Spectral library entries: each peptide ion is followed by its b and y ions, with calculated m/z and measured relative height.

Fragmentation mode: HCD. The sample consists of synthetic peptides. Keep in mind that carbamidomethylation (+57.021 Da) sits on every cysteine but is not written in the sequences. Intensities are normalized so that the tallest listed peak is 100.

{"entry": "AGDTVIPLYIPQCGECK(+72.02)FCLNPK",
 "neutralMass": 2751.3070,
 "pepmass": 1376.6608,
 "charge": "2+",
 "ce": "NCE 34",
 "peakList": [[147.113, 17, "y1"], [244.093, 27, "b3"], [244.166, 39, "y2"], [345.140, 43, "b4"], [358.208, 16, "y3"], [444.209, 100, "b5"], [557.293, 26, "b6"]]}

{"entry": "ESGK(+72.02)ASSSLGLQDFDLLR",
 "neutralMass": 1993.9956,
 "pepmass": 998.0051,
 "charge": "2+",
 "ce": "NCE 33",
 "peakList": [[175.119, 100, "y1"], [217.082, 18, "b2"], [274.103, 14, "b3"], [288.203, 18, "y2"], [401.287, 34, "y3"], [474.219, 10, "b4"], [663.382, 33, "y5"], [778.409, 19, "y6"], [906.468, 21, "y7"], [1019.552, 15, "y8"], [1076.573, 60, "y9"], [1189.658, 19, "y10"], [1276.690, 18, "y11"], [1363.722, 17, "y12"], [1450.754, 30, "y13"], [1521.791, 20, "y14"]]}

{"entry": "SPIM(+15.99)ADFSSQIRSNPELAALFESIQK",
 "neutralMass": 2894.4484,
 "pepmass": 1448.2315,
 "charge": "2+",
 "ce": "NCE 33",
 "peakList": [[147.113, 25, "y1"], [185.092, 31, "b2"], [275.171, 21, "y2"], [298.176, 100, "b3"], [445.212, 27, "b4"], [475.287, 31, "y4"], [751.398, 34, "y6"], [778.344, 63, "b7"], [935.520, 24, "y8"], [1006.557, 41, "y9"], [1345.736, 52, "y12"]]}

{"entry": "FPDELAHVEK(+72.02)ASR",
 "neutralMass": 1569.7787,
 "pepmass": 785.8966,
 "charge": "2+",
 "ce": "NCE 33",
 "peakList": [[175.119, 26, "y1"], [245.128, 7, "b2"], [262.151, 7, "y2"], [333.188, 9, "y3"], [360.155, 13, "b3"], [449.741, 18, "y7++"], [485.259, 10, "y8++"], [489.198, 23, "b4"], [533.304, 19, "y4"], [541.801, 7, "y9++"], [602.282, 8, "b5"], [606.323, 17, "y10++"], [655.325, 5, "b11++"], [662.347, 43, "y5"], [663.836, 16, "y11++"], [673.319, 5, "b6"], [712.362, 86, "y12++"], [761.415, 57, "y6"], [810.378, 12, "b7"], [898.474, 100, "y7"], [969.511, 93, "y8"], [1038.489, 6, "b9"], [1082.595, 34, "y9"], [1211.638, 18, "y10"], [1238.605, 4, "b10"], [1309.642, 7, "b11"], [1326.665, 39, "y11"], [1396.674, 2, "b12"], [1423.718, 8, "y12"]]}

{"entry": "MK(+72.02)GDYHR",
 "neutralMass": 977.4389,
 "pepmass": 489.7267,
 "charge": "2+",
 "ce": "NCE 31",
 "peakList": [[175.119, 44, "y1"], [295.638, 1, "y4++"], [312.178, 21, "y2"], [332.164, 16, "b2"], [334.141, 1, "b5++"], [389.185, 4, "b3"], [402.671, 1, "b6++"], [424.206, 37, "y6++"], [475.241, 33, "y3"], [504.212, 3, "b4"], [590.268, 8, "y4"], [647.290, 100, "y5"], [667.276, 1, "b5"], [804.334, 1, "b6"], [847.406, 38, "y6"]]}

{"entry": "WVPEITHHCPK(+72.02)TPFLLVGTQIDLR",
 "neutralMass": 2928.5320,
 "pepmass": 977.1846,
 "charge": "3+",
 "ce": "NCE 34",
 "peakList": [[175.119, 27, "y1"], [286.155, 16, "b2"], [288.203, 85, "y2"], [403.230, 8, "y3"], [516.314, 3, "y4"], [644.373, 3, "y5"], [686.403, 2, "y12++"], [745.420, 13, "y6"], [802.442, 100, "y7"], [863.441, 2, "b7"], [885.512, 2, "y15++"], [901.510, 69, "y8"], [1000.500, 6, "b8"], [1014.594, 57, "y9"], [1127.678, 30, "y10"], [1274.747, 5, "y11"], [1371.799, 77, "y12"], [1472.847, 10, "y13"], [1770.016, 18, "y15"]]}

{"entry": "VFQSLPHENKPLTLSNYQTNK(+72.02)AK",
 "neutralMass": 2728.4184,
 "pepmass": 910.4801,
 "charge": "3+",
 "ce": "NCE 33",
 "peakList": [[147.113, 25, "y1"], [247.144, 57, "b2"], [375.203, 49, "b3"], [462.235, 46, "b4"], [633.357, 56, "y5"], [761.415, 42, "y6"], [924.479, 48, "y7"], [1038.521, 33, "y8"], [1078.061, 99, "y18++"], [1125.553, 100, "y9"], [1238.638, 39, "y10"], [1339.685, 52, "y11"], [1549.822, 91, "y13"]]}

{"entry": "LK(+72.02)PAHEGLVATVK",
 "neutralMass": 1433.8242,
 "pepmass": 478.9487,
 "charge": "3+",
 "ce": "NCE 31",
 "peakList": [[147.113, 44, "y1"], [246.181, 16, "y2"], [310.182, 9, "b5++"], [314.207, 48, "b2"], [347.229, 7, "y3"], [374.703, 4, "b6++"], [403.214, 8, "b7++"], [408.745, 1, "y8++"], [411.260, 1, "b3"], [418.266, 12, "y4"], [459.756, 8, "b8++"], [477.274, 50, "y9++"], [512.793, 8, "y10++"], [517.334, 6, "y5"], [544.809, 2, "b10++"], [561.319, 100, "y11++"], [619.356, 2, "b5"], [661.377, 19, "y12++"], [687.440, 15, "y7"], [748.399, 2, "b6"], [805.420, 1, "b7"], [816.483, 12, "y8"], [918.504, 4, "b8"], [953.541, 7, "y9"], [1024.579, 1, "y10"], [1088.610, 1, "b10"], [1121.631, 1, "y11"], [1189.658, 1, "b11"]]}

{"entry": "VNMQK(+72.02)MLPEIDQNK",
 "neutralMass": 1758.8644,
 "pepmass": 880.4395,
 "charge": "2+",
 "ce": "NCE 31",
 "peakList": [[147.113, 9, "y1"], [214.119, 66, "b2"], [261.156, 11, "y2"], [345.159, 17, "b3"], [389.214, 5, "y3"], [473.218, 14, "b4"], [504.241, 20, "y4"], [544.276, 11, "y9++"], [617.325, 17, "y5"], [673.334, 11, "b5"], [708.364, 1, "y11++"], [746.368, 2, "y6"], [804.374, 10, "b6"], [807.387, 14, "b13++"], [830.905, 2, "y13++"], [843.421, 100, "y7"], [917.458, 3, "b7"], [956.505, 35, "y8"], [1087.545, 34, "y9"], [1256.638, 1, "b10"], [1287.661, 13, "y10"], [1415.720, 7, "y11"], [1546.760, 6, "y12"]]}

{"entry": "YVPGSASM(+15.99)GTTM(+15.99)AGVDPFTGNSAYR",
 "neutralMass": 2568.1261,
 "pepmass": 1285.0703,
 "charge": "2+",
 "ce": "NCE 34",
 "peakList": [[175.119, 12, "y1"], [667.316, 14, "y6"], [768.363, 9, "y7"], [1012.485, 100, "y9"], [1127.512, 18, "y10"], [1283.601, 15, "y12"], [1354.639, 15, "y13"]]}

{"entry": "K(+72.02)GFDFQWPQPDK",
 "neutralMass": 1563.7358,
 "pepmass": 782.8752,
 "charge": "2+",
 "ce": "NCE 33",
 "peakList": [[147.113, 29, "y1"], [258.145, 31, "b2"], [262.140, 13, "y2"], [359.193, 100, "y3"], [405.213, 31, "b3"], [520.240, 18, "b4"], [584.304, 70, "y5"], [667.309, 5, "b5"], [770.383, 32, "y6"], [795.367, 6, "b6"], [981.446, 7, "b7"], [1045.510, 14, "y8"], [1078.499, 4, "b8"], [1160.537, 19, "y9"], [1307.605, 11, "y10"], [1364.627, 17, "y11"]]}

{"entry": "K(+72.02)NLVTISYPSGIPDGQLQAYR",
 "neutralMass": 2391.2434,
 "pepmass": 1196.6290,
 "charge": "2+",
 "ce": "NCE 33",
 "peakList": [[175.119, 26, "y1"], [315.166, 63, "b2"], [409.219, 7, "y3"], [428.250, 76, "b3"], [527.319, 11, "b4"], [537.278, 8, "y4"], [835.442, 90, "y7"], [1047.522, 52, "y9"], [1217.627, 8, "y11"], [1304.659, 7, "y12"], [1401.712, 100, "y13"], [1564.775, 22, "y14"], [1651.807, 39, "y15"], [1764.891, 8, "y16"], [1865.939, 11, "y17"]]}